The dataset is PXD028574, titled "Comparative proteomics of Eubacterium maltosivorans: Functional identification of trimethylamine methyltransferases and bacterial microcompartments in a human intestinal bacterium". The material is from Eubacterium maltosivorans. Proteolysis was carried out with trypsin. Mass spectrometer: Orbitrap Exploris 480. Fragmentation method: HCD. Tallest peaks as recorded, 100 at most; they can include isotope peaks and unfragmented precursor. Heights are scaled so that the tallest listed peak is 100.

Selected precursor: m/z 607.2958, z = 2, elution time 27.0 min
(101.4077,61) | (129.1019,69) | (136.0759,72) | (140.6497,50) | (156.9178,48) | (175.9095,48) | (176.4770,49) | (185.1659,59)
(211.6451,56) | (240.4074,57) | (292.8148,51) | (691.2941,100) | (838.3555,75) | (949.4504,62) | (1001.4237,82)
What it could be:
1. IVYFGPMGC(+71.04)R [0.35]
Precursor neutral mass: 1212.577 Da
What each peak is:
y6: 691.2941
y7: 838.3555
y8: 1001.4237
a2: 185.1659
immonium Y: 136.0759